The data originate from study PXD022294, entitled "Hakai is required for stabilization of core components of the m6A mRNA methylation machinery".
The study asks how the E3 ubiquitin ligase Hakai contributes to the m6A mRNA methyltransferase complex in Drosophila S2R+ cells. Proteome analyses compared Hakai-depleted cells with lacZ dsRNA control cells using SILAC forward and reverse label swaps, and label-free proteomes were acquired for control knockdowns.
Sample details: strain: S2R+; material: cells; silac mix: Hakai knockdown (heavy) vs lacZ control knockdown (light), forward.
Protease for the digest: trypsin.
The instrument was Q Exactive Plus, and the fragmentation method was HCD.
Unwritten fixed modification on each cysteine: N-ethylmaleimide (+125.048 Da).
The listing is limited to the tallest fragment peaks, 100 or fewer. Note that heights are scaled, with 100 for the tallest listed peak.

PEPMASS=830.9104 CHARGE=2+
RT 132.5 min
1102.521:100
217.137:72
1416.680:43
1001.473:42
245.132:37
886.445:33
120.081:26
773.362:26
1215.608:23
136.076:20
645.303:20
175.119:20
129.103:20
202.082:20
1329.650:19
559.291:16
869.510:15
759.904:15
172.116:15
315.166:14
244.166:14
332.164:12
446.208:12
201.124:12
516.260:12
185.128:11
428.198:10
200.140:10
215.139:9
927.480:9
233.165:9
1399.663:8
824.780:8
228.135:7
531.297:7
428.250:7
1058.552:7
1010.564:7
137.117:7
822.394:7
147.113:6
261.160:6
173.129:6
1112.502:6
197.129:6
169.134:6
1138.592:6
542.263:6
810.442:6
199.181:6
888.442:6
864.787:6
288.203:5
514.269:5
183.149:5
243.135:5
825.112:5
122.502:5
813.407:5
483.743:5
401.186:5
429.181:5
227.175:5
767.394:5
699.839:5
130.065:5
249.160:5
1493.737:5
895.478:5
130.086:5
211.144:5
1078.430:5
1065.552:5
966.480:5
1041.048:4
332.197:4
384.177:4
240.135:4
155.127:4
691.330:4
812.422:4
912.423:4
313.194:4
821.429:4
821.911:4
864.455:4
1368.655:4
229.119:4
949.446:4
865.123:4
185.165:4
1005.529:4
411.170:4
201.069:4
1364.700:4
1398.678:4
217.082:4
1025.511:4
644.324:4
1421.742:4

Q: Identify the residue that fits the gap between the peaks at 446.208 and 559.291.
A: The residue mass of leucine or isoleucine (L/I) is 113.084, which matches the gap of 113.083.

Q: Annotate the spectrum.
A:
175.119,y1 +R
288.203,y2 +I
516.260,y3 +C
645.303,y4 +E
773.362,y5 +Q
886.445,y6 +L
1001.473,y7 +D
1102.521,y8 +T
1215.608,y9 +L
1329.650,y10 +N
1416.680,y11 +S
245.132,b2 +ML
332.164,b3 +S
446.208,b4 +N
559.291,b5 +L
888.442,b8 +TDL
1398.678,y11-H2O
1399.663,y11-NH3
699.839,y11-H2O 2+
428.198,b4-H2O
429.181,b4-NH3
542.263,b5-NH3
217.137,a2
531.297,a5
822.394,p-NH3 2+
173.129,int LS-CO
197.129,int LT-H2O
200.140,int NL-CO
201.124,int LS
202.082,int SN
215.139,int LT
217.082,int TD
228.135,int NL
229.119,int DL
315.166,int LSN
428.250,int LSNL

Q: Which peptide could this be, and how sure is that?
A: MLSNLTDLQECIR [high]

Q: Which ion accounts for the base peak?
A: The ion y8 gives the peak at m/z 1102.521; it corresponds to the last 8 residues (TDLQECIR), charge 1+.

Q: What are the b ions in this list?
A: b2, b3, b4, b5 and b8.

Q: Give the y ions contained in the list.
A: y1, y2, y3, y4, y5, y6, y7, y8, y9, y10 and y11.

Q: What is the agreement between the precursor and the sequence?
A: The expected m/z is 830.9053, making the error +6.1 ppm.